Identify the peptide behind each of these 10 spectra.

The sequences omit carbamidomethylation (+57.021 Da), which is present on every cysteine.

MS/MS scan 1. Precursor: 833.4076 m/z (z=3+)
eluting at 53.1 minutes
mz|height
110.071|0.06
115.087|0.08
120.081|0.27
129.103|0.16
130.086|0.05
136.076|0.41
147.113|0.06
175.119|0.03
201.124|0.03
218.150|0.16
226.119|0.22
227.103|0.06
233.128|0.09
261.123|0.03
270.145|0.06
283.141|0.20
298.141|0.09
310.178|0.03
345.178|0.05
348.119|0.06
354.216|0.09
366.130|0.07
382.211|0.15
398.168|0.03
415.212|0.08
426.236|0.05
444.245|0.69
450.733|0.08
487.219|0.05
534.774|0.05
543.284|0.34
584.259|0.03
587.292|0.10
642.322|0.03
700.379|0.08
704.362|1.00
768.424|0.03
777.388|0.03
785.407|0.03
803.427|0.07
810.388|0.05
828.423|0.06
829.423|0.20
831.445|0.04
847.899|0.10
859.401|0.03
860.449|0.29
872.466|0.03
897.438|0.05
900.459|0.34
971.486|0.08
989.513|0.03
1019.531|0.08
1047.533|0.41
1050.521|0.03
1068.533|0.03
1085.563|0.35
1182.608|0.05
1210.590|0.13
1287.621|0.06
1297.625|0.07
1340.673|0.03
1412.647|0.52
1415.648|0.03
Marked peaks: 147.113 y_1 | 218.150 y_2 | 444.245 y_4 | 704.362 y_6 | 803.427 y_7 | 860.449 y_8 | 1085.563 y_10 | 543.284 y_10²⁺ | 1287.621 y_12 | 587.292 b_5 | 700.379 b_6 | 829.423 b_7 | 415.212 b_7²⁺ | 900.459 b_8 | 450.733 b_8²⁺ | 1047.533 b_9 | 1210.590 b_10 | 1297.625 b_11 | 1412.647 b_12 | 847.899 b_15²⁺ | 897.438 b_16²⁺ | 129.103 y_1-H2O | 130.086 y_1-NH3 | 201.124 y_2-NH3 | 426.236 y_4-H2O | 971.486 y_9-NH3 | 1068.533 y_10-NH3 | 534.774 y_10-NH3²⁺ | 872.466 a_8 | 1019.531 a_9 | 226.119 internal PQ | 227.103 internal PE | 233.128 internal PY-CO | 261.123 internal PY | 283.141 internal PQG | 298.141 internal PEA | 348.119 internal YSD-H2O | 366.130 internal YSD | 382.211 internal PQGV | 398.168 internal FYS | 487.219 internal PYPE | 642.322 internal PQGVPY | 120.081 Imm-F | 136.076 Imm-Y
Leading candidate: RGPFELEAFYSDPQGVPYPEAK selected as M+1
Match probability: 0.90
Theoretical neutral mass: 2496.1961 Da
Source protein: Heat shock protein 105 kDa (HSPH1, Q92598)

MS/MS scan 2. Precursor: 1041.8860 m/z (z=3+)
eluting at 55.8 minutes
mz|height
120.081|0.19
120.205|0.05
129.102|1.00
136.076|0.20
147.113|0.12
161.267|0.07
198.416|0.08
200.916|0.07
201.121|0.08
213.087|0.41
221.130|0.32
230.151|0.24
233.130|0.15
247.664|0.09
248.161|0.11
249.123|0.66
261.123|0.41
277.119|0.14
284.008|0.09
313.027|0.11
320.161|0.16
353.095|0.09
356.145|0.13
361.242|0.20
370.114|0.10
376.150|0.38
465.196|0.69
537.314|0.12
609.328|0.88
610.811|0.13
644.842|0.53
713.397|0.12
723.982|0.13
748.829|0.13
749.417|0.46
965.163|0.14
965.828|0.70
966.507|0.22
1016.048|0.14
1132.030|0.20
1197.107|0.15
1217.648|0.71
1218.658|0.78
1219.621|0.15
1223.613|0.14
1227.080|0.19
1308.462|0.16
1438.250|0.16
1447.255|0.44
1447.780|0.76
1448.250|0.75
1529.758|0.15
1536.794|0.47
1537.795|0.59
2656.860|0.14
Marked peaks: 147.113 y_1 | 248.161 y_2 | 361.242 y_3 | 749.417 y_7 | 1217.648 y_11 | 609.328 y_11²⁺ | 644.842 y_12²⁺ | 1536.794 y_14 | 1447.255 y_27²⁺ | 230.151 b_2 | 1438.250 b_27²⁺ | 129.102 y_1-H2O | 713.397 b_6-H2O | 320.161 internal TFA | 356.145 internal PEE | 120.081 Imm-F | 136.076 Imm-Y | 1218.658 y_11 isotope | 1537.795 y_14 isotope
Leading candidate: TKPYIQVDIGGGQTKTFAPEEISAMVLTK selected as M+1
Match probability: 0.90
Theoretical neutral mass: 3121.6369 Da
Source protein: Endoplasmic reticulum chaperone BiP (HSPA5, P11021)

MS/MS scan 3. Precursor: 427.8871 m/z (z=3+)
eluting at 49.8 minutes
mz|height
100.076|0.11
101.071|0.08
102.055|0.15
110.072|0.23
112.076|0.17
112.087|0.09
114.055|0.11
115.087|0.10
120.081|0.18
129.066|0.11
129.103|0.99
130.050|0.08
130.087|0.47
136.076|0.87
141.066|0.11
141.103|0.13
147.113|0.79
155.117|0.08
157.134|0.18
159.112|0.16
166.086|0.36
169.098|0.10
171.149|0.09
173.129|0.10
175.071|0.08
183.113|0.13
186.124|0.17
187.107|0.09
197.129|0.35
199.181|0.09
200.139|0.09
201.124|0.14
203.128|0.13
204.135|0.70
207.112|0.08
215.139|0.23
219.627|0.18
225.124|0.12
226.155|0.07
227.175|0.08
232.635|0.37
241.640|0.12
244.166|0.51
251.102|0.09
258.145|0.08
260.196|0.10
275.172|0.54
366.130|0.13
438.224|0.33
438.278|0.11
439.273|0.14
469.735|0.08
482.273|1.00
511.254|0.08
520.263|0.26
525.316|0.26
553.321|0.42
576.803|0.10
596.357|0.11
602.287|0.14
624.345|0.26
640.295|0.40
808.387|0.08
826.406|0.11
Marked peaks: 147.113 y_1 | 204.135 y_2 | 275.172 y_3 | 640.295 y_6 | 469.735 y_9²⁺ | 520.263 y_10²⁺ | 576.803 y_11²⁺ | 129.103 y_1-H2O | 130.087 y_1-NH3 | 186.124 y_2-H2O | 187.107 y_2-NH3 | 258.145 y_3-NH3 | 511.254 y_10-H2O²⁺ | 225.124 b_2-H2O | 482.273 b_4-H2O | 241.640 b_4-H2O²⁺ | 624.345 b_6-H2O | 826.406 b_8-H2O | 102.055 a_1 | 215.139 a_2 | 101.071 internal AG-CO | 129.066 internal AG | 366.130 internal SDY | 112.087 Imm-R-NH3 | 136.076 Imm-Y
Leading candidate: ELTRAASDYAGK
Match probability: 0.99
Theoretical neutral mass: 1280.6361 Da
Source protein: DNA polymerase delta catalytic subunit (POLD1, P28340)

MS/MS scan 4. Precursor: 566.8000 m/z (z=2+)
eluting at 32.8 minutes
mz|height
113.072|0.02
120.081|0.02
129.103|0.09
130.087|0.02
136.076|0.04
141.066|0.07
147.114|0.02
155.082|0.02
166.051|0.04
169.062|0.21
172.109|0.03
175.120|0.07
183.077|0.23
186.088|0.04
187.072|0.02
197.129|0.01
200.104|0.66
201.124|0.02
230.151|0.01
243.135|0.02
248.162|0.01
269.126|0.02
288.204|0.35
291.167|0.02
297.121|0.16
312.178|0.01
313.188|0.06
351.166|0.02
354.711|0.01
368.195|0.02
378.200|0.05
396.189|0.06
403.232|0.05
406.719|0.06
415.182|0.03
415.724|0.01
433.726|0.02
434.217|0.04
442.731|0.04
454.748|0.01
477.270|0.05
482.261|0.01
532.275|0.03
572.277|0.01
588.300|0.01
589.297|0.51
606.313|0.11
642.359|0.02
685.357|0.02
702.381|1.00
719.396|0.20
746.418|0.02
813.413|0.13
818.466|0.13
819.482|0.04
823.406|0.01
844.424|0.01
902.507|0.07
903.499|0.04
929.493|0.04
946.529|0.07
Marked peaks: 147.114 y_1 | 291.167 y_3 | 378.200 y_4 | 477.270 y_5 | 606.313 y_6 | 719.396 y_7 | 818.466 y_8 | 946.529 y_9 | 187.072 b_2 | 129.103 y_1-H2O | 130.087 y_1-NH3 | 588.300 y_6-H2O | 929.493 y_9-NH3 | 169.062 b_2-H2O | 297.121 b_3-H2O | 396.189 b_4-H2O
Leading candidate: [+42.0106]-SGQVLEVSGSK
Match probability: 0.99
Theoretical neutral mass: 1131.5772 Da
Source protein: V-type proton ATPase subunit B, brain isoform (ATP6V1B2, P21281)

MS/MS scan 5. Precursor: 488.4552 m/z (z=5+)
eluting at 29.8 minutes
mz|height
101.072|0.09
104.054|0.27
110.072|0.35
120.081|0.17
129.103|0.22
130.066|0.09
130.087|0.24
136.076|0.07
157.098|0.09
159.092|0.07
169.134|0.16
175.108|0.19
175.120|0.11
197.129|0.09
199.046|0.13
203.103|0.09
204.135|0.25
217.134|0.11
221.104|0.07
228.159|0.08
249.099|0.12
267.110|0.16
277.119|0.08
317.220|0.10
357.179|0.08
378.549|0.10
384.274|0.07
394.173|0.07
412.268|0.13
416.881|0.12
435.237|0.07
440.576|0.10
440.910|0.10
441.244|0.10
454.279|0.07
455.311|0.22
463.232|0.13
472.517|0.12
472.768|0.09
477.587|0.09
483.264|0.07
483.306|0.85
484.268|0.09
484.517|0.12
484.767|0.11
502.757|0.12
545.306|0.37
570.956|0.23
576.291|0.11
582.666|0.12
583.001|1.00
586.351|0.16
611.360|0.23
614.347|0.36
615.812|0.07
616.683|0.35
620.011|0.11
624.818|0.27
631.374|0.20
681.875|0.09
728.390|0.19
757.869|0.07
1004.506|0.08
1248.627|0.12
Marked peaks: 204.135 y_2 | 317.220 y_3 | 454.279 y_4 | 1004.506 y_10 | 502.757 y_10²⁺ | 576.291 y_11²⁺ | 1248.627 y_12 | 624.818 y_12²⁺ | 416.881 y_12³⁺ | 757.869 y_14²⁺ | 570.956 y_16³⁺ | 412.268 b_4 | 483.306 b_5 | 614.347 b_6 | 728.390 b_7 | 129.103 y_1-H2O | 130.087 y_1-NH3 | 384.274 a_4 | 455.311 a_5 | 586.351 a_6 | 463.232 internal PVEH | 101.072 Imm-Q | 104.054 Imm-M | 110.072 Imm-H | 120.081 Imm-F
Leading candidate: VRGVAMNPVEHPFGGGNHQHIGK
Match probability: 0.99
Theoretical neutral mass: 2437.2186 Da
Source protein: Large ribosomal subunit protein uL2 (RPL8, P62917)

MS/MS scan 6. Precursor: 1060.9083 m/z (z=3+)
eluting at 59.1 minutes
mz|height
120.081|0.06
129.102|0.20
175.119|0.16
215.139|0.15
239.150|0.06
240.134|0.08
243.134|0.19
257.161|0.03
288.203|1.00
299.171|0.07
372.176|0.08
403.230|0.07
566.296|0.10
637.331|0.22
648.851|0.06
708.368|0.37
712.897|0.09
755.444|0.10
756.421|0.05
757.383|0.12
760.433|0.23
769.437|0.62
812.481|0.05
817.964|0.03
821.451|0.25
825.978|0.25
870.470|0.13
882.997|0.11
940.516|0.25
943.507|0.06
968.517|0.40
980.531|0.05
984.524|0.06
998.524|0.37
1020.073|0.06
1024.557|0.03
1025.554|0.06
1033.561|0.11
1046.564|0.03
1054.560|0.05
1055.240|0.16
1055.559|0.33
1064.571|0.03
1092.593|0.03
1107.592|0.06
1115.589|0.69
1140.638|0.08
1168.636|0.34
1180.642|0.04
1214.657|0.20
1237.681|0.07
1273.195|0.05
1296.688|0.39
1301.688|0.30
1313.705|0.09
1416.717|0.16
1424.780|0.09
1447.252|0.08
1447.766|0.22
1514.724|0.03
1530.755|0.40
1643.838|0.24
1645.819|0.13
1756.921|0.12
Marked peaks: 175.119 y_1 | 288.203 y_2 | 403.230 y_3 | 566.296 y_4 | 637.331 y_5 | 708.368 y_6 | 821.451 y_7 | 968.517 y_8 | 1115.589 y_9 | 1214.657 y_10 | 1301.688 y_11 | 1416.717 y_12 | 1530.755 y_13 | 1643.838 y_14 | 1756.921 y_15 | 243.134 b_2 | 372.176 b_3 | 757.383 b_7 | 870.470 b_8 | 998.524 b_9 | 1055.559 b_10 | 1168.636 b_11 | 1296.688 b_12 | 648.851 b_12²⁺ | 1424.780 b_13 | 712.897 b_13²⁺ | 769.437 b_14²⁺ | 825.978 b_15²⁺ | 882.997 b_16²⁺ | 940.516 b_17²⁺ | 1033.561 b_19²⁺ | 1180.642 b_21²⁺ | 1447.252 b_26²⁺ | 760.433 b_14-H2O²⁺ | 1024.557 b_19-H2O²⁺ | 215.139 a_2 | 1140.638 a_11 | 1055.240 precursor-NH3³⁺ | 257.161 internal QK | 299.171 internal LQG | 120.081 Imm-F | 1447.766 b_26²⁺ isotope
Leading candidate: LEEAASRLQGLQKLINDSVFFLAAYDLR
Match probability: 0.99
Theoretical neutral mass: 3179.6979 Da
Source protein: Tubulin-specific chaperone C (TBCC, Q15814)

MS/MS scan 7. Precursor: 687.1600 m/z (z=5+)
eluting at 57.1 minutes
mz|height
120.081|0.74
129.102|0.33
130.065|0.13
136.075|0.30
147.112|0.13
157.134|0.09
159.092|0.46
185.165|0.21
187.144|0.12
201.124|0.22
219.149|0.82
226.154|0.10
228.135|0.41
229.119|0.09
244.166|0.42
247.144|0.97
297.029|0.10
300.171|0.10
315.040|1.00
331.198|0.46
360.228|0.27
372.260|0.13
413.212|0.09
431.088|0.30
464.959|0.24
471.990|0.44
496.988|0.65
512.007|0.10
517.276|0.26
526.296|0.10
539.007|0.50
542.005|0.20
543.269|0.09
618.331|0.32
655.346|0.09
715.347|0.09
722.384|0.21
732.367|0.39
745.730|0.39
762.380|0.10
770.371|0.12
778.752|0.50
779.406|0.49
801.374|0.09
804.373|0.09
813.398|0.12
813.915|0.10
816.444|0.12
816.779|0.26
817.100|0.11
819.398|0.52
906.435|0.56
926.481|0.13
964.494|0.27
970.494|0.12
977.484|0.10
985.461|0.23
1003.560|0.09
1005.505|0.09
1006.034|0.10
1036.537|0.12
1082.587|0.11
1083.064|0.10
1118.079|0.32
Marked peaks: 147.112 y_1 | 372.260 y_3 | 964.494 y_8 | 1082.587 y_19²⁺ | 1118.079 y_20²⁺ | 745.730 y_20³⁺ | 778.752 y_21³⁺ | 816.444 y_22³⁺ | 926.481 y_25³⁺ | 228.135 b_2 | 413.212 b_5 | 526.296 b_6 | 655.346 b_7 | 770.371 b_8 | 985.461 b_10 | 129.102 y_1-H2O | 120.081 Imm-F | 136.075 Imm-Y | 816.779 y_22³⁺ isotope
Leading candidate: VQGGALEDSQLVAGVAFKKTFSYAGFEMQPKK
Match probability: 0.90
Theoretical neutral mass: 3430.7595 Da
Source protein: T-complex protein 1 subunit eta (CCT7, Q99832)

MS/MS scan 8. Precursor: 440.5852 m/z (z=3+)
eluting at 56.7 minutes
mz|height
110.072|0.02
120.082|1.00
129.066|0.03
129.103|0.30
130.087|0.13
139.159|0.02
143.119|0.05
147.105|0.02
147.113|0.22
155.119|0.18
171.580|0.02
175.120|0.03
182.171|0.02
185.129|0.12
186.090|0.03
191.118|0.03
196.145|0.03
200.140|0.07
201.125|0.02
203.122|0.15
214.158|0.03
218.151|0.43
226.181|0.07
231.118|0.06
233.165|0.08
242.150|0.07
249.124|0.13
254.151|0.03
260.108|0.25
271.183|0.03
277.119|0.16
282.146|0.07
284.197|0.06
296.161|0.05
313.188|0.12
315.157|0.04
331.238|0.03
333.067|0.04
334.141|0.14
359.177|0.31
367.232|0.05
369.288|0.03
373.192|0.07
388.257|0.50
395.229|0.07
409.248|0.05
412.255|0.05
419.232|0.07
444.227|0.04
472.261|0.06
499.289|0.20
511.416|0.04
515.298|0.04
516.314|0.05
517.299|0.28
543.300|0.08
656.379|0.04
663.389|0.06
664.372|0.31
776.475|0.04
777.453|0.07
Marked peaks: 147.113 y_1 | 218.151 y_2 | 331.238 y_3 | 388.257 y_4 | 517.299 y_5 | 664.372 y_6 | 777.453 y_7 | 231.118 b_2 | 359.177 b_3 | 472.261 b_4 | 543.300 b_5 | 656.379 b_6 | 129.103 y_1-H2O | 130.087 y_1-NH3 | 200.140 y_2-H2O | 201.125 y_2-NH3 | 203.122 a_2 | 185.129 internal LA | 242.150 internal QL | 249.124 internal FQ[+0.9840]-CO | 260.108 internal MQ | 277.119 internal FQ[+0.9840] | 313.188 internal QLA | 334.141 internal FQ[+0.9840]G | 373.192 internal MQL | 444.227 internal MQLA | 120.082 Imm-F
Leading candidate: VMQLALFQ[+0.9840]GIAK
Match probability: 0.99
Theoretical neutral mass: 1318.7319 Da
Source protein: Peptidylprolyl isomerase domain and WD repeat-containing protein 1 (PPWD1, Q96BP3)

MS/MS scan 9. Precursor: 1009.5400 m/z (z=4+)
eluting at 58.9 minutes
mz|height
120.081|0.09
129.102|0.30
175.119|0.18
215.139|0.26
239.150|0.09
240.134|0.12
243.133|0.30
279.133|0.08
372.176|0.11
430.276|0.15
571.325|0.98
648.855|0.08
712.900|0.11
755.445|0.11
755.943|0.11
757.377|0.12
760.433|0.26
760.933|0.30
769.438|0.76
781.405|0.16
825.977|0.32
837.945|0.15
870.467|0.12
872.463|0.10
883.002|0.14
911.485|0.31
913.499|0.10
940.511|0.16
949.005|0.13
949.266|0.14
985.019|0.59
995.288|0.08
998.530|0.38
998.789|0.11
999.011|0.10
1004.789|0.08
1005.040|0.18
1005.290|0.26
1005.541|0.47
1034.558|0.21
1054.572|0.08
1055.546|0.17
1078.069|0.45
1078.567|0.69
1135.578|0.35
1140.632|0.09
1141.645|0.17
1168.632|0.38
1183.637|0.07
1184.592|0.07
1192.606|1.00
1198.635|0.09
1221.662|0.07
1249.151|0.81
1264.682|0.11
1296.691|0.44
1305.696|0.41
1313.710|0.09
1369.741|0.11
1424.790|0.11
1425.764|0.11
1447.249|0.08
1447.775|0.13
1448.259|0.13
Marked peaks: 175.119 y_1 | 430.276 y_4 | 872.463 y_8 | 1141.645 y_10 | 571.325 y_10²⁺ | 781.405 y_14²⁺ | 837.945 y_15²⁺ | 911.485 y_16²⁺ | 985.019 y_17²⁺ | 1034.558 y_18²⁺ | 1078.069 y_19²⁺ | 1135.578 y_20²⁺ | 1192.606 y_21²⁺ | 1249.151 y_22²⁺ | 1305.696 y_23²⁺ | 1369.741 y_24²⁺ | 913.499 y_24³⁺ | 1221.662 y_33³⁺ | 1264.682 y_34³⁺ | 243.133 b_2 | 372.176 b_3 | 757.377 b_7 | 870.467 b_8 | 998.530 b_9 | 1055.546 b_10 | 1168.632 b_11 | 1296.691 b_12 | 648.855 b_12²⁺ | 1424.790 b_13 | 712.900 b_13²⁺ | 769.438 b_14²⁺ | 825.977 b_15²⁺ | 883.002 b_16²⁺ | 940.511 b_17²⁺ | 1447.249 b_26²⁺ | 760.433 b_14-H2O²⁺ | 760.933 b_14-NH3²⁺ | 215.139 a_2 | 1140.632 a_11 | 1004.789 precursor-H2O⁴⁺ | 1005.040 precursor-NH3⁴⁺ | 120.081 Imm-F | 1005.290 precursor-NH3⁴⁺ isotope | 1005.541 precursor-NH3⁴⁺ 2nd isotope | 1078.567 y_19²⁺ isotope
Leading candidate: LEEAASRLQGLQKLINDSVFFLAAYDLRQGQEALAR selected as M+1
Match probability: 0.90
Theoretical neutral mass: 4033.1385 Da
Source protein: Tubulin-specific chaperone C (TBCC, Q15814)

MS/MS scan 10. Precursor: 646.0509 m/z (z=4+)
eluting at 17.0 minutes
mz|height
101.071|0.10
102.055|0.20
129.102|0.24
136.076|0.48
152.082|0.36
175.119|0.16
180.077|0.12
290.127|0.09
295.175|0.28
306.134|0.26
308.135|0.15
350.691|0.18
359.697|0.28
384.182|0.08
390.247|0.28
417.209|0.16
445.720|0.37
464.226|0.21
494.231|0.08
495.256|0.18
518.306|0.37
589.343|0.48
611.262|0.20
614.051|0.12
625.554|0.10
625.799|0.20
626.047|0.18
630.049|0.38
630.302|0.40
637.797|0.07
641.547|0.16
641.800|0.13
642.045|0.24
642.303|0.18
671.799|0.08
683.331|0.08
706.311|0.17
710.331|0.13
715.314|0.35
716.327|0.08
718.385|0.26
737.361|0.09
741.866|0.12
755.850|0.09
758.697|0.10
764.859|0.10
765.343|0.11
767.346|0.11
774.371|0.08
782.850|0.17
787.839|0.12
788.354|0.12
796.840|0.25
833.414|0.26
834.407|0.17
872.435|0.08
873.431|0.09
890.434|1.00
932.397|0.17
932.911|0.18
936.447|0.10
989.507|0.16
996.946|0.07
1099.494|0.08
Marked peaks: 175.119 y_1 | 390.247 y_3 | 518.306 y_4 | 589.343 y_5 | 295.175 y_5²⁺ | 718.385 y_6 | 359.697 y_6²⁺ | 833.414 y_7 | 417.209 y_7²⁺ | 890.434 y_8 | 445.720 y_8²⁺ | 989.507 y_9 | 495.256 y_9²⁺ | 710.331 b_7 | 796.840 b_14²⁺ | 932.397 b_17²⁺ | 350.691 y_6-H2O²⁺ | 787.839 b_14-H2O²⁺ | 641.547 precursor-H2O⁴⁺ | 101.071 Imm-Q | 102.055 Imm-E | 136.076 Imm-Y | 641.800 precursor-H2O⁴⁺ isotope | 642.045 precursor-H2O⁴⁺ 2nd isotope
Leading candidate: HQ[+0.9840]GVMVGMGQKDCYVGDEAQSKR
Match probability: 0.85
Theoretical neutral mass: 2580.1519 Da
Source protein: Beta-actin-like protein 2 (ACTBL2, Q562R1)

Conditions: Origin (species): Homo sapiens. Digestion of the proteins employed trypsin. The method of fragmentation was HCD.